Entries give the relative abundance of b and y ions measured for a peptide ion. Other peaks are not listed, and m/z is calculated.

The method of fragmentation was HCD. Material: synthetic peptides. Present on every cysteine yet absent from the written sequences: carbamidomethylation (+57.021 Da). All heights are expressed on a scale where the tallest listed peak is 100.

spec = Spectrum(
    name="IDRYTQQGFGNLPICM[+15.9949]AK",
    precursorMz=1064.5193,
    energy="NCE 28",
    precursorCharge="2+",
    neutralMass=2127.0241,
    mass=np.array([218.150, 365.185, 525.216, 548.283, 649.330, 697.347, 735.353, 777.389, 848.437, 905.448, 950.464, 962.469, 962.480, 1019.501, 1109.537, 1166.559, 1166.570, 1223.591, 1280.602, 1393.686, 1603.823]),
    rel=np.array([8, 16, 38, 5, 6, 7, 100, 15, 6, 25, 67, 17, 17, 31, 26, 15, 15, 14, 22, 92, 9]),
    annotation=["y2", "y3", "y4", "b4", "b5", "b12²⁺", "y6", "b6", "y7", "b7", "y16²⁺", "b8", "y8", "y9", "b9", "b10", "y10", "y11", "b11", "b12", "b14"]
)

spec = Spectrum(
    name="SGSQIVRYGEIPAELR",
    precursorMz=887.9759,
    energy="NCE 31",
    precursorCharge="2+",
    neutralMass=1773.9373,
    mass=np.array([175.119, 288.203, 585.336, 698.420, 728.405, 884.484, 1047.547, 1077.532, 1190.616, 1487.749, 1600.833]),
    rel=np.array([100, 90, 50, 48, 14, 41, 18, 61, 69, 64, 23]),
    annotation=["y1", "y2", "y5", "y6", "b7", "y8", "y9", "b10", "b11", "b14", "b15"]
)

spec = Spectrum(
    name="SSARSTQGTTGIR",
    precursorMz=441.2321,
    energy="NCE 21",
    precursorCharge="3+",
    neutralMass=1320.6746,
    mass=np.array([175.071, 175.119, 223.640, 274.164, 288.203, 295.648, 345.224, 359.678, 366.704, 388.188, 417.227, 438.712, 446.272, 489.236, 489.242, 538.794, 574.313, 590.289, 604.341, 617.829, 718.348, 732.400, 775.369, 876.417]),
    rel=np.array([23, 3, 11, 9, 2, 4, 37, 22, 3, 9, 3, 10, 73, 6, 6, 11, 88, 23, 100, 27, 16, 6, 15, 6]),
    annotation=["b2", "y1", "y4²⁺", "y5²⁺", "y2", "b6²⁺", "y3", "b7²⁺", "y7²⁺", "b8²⁺", "y8²⁺", "b9²⁺", "y4", "b10²⁺", "b5", "y10²⁺", "y11²⁺", "b6", "y6", "y12²⁺", "b7", "y7", "b8", "b9"]
)

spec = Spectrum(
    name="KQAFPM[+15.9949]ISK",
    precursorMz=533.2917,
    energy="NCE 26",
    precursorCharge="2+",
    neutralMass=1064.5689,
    mass=np.array([147.113, 234.145, 257.161, 286.663, 296.162, 328.198, 347.229, 360.181, 369.696, 416.723, 460.239, 469.244, 475.266, 494.264, 591.317, 719.354, 738.385, 809.423, 832.439, 919.471, 937.481]),
    rel=np.array([15, 34, 11, 3, 4, 8, 7, 6, 2, 1, 27, 13, 19, 4, 65, 11, 25, 100, 16, 18, 78]),
    annotation=["y1", "y2", "b2", "b5²⁺", "y5²⁺", "b3", "y3", "b6²⁺", "y6²⁺", "b7²⁺", "b8²⁺", "y8²⁺", "b4", "y4", "y5", "b6", "y6", "y7", "b7", "b8", "y8"]
)

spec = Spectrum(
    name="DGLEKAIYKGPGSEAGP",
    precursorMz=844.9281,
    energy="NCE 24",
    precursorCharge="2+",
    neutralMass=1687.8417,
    mass=np.array([116.071, 173.092, 286.140, 415.182, 543.277, 614.314, 637.841, 671.299, 702.362, 723.367, 727.398, 758.886, 787.396, 787.415, 799.394, 890.462, 962.458, 1018.557, 1075.542, 1146.579]),
    rel=np.array([4, 3, 9, 14, 7, 21, 15, 27, 9, 25, 35, 47, 100, 100, 13, 20, 33, 12, 22, 18]),
    annotation=["y1", "y2", "b3", "b4", "b5", "b6", "y13²⁺", "y8", "y14²⁺", "b14²⁺", "b7", "b15²⁺", "b16²⁺", "y16²⁺", "y9", "b8", "y10", "b9", "y11", "y12"]
)

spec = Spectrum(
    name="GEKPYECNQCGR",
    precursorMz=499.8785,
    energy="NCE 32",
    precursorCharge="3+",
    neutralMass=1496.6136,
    mass=np.array([175.119, 187.071, 232.140, 392.171, 412.219, 520.230, 575.282, 592.235, 634.273, 656.282, 704.325, 794.303]),
    rel=np.array([26, 38, 56, 100, 11, 64, 43, 15, 51, 40, 47, 30]),
    annotation=["y1", "b2", "y2", "y3", "b4", "y4", "b5", "y9²⁺", "y5", "y10²⁺", "b6", "y6"]
)

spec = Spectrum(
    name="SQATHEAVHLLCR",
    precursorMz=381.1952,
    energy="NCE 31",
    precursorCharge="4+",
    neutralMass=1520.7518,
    mass=np.array([175.119, 216.098, 281.163, 335.150, 349.692, 378.866, 399.226, 412.549, 434.745, 436.228, 448.234, 481.228, 499.266, 561.318, 567.795, 618.319, 698.377, 797.445, 824.390, 868.482, 997.525]),
    rel=np.array([21, 16, 6, 29, 54, 63, 8, 34, 12, 28, 97, 3, 30, 100, 27, 8, 27, 6, 6, 10, 8]),
    annotation=["y1", "b2", "y4²⁺", "y2", "y5²⁺", "y9³⁺", "y6²⁺", "y10³⁺", "y7²⁺", "y11³⁺", "y3", "b9²⁺", "y8²⁺", "y4", "y9²⁺", "y10²⁺", "y5", "y6", "b8", "y7", "y8"]
)

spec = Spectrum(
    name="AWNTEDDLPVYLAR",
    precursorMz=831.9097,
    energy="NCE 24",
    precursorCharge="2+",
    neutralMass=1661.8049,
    mass=np.array([175.119, 246.156, 258.124, 359.240, 372.167, 473.214, 522.303, 602.257, 703.352, 717.284, 718.425, 945.395, 946.536, 1061.563, 1190.605, 1291.653, 1405.696]),
    rel=np.array([8, 14, 38, 17, 17, 11, 17, 6, 12, 6, 100, 16, 19, 59, 41, 30, 27]),
    annotation=["y1", "y2", "b2", "y3", "b3", "b4", "y4", "b5", "y12²⁺", "b6", "y6", "b8", "y8", "y9", "y10", "y11", "y12"]
)

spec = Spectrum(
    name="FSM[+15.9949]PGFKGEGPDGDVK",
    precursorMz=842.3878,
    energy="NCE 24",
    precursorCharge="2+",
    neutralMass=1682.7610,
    mass=np.array([147.113, 246.181, 382.143, 418.230, 630.309, 651.820, 683.286, 687.331, 719.801, 725.338, 768.854, 769.335, 811.381, 873.395, 997.445, 1001.490, 1054.466, 1148.558, 1205.580, 1266.546, 1302.632, 1438.594]),
    rel=np.array([27, 100, 26, 57, 6, 69, 8, 23, 16, 61, 20, 23, 22, 60, 21, 26, 6, 6, 9, 38, 96, 64]),
    annotation=["y1", "y2", "b3", "y4", "y6", "y13²⁺", "b6", "y7", "b14²⁺", "y14²⁺", "y15²⁺", "b15²⁺", "b7", "y9", "b9", "y10", "b10", "y11", "y12", "b12", "y13", "b14"]
)

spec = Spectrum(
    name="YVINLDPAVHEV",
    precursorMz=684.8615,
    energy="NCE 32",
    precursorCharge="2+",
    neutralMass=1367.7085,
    mass=np.array([118.086, 247.129, 263.139, 326.177, 376.223, 384.188, 483.256, 490.266, 553.796, 554.293, 603.350, 651.346, 718.377, 766.373, 879.457, 993.500, 1106.584, 1205.652]),
    rel=np.array([1, 2, 77, 3, 7, 68, 13, 7, 1, 4, 3, 100, 2, 22, 15, 32, 25, 1]),
    annotation=["y1", "y2", "b2", "y6²⁺", "b3", "y3", "y4", "b4", "y10²⁺", "y5", "b5", "y6", "b6", "y7", "y8", "y9", "y10", "y11"]
)

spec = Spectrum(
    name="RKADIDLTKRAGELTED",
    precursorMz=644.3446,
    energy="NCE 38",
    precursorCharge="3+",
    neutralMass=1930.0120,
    mass=np.array([134.045, 236.137, 263.087, 292.679, 350.193, 364.135, 471.267, 584.352, 599.357, 634.875, 663.386, 674.341, 699.378, 727.907, 784.449, 812.462, 834.973, 890.421, 899.495, 1018.516]),
    rel=np.array([40, 4, 6, 5, 8, 5, 51, 11, 7, 4, 10, 4, 66, 100, 18, 16, 14, 5, 10, 5]),
    annotation=["y1", "b4²⁺", "y2", "b5²⁺", "b6²⁺", "y3", "b4", "b5", "b10²⁺", "b11²⁺", "b12²⁺", "y12²⁺", "b6", "b13²⁺", "b14²⁺", "b7", "b15²⁺", "y8", "b16²⁺", "y9"]
)

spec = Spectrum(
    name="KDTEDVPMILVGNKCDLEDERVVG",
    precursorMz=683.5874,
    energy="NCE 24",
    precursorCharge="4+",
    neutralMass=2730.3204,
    mass=np.array([173.092, 175.108, 393.187, 430.277, 458.708, 515.250, 530.591, 559.320, 568.286, 571.792, 605.959, 621.326, 660.317, 674.347, 682.012, 688.315, 717.338, 745.849, 785.368, 795.383, 796.391, 803.389, 820.058, 851.925, 853.081, 886.103, 908.434, 916.408, 964.976, 973.987, 1029.492, 1029.498, 1031.500, 1142.576]),
    rel=np.array([2, 4, 21, 3, 5, 26, 3, 8, 9, 26, 3, 10, 7, 39, 15, 30, 9, 100, 3, 79, 14, 21, 4, 60, 22, 5, 37, 42, 5, 4, 32, 32, 4, 14]),
    annotation=["b3²⁺", "y2", "b7²⁺", "y4", "b8²⁺", "b9²⁺", "y14³⁺", "y5", "y15³⁺", "b10²⁺", "b16³⁺", "b11²⁺", "y11²⁺", "y6", "y18³⁺", "b6", "y12²⁺", "y13²⁺", "b7", "y14²⁺", "y21³⁺", "y7", "b21³⁺", "y15²⁺", "b22³⁺", "b23³⁺", "b16²⁺", "b8", "b17²⁺", "y17²⁺", "b9", "b18²⁺", "y9", "b10"]
)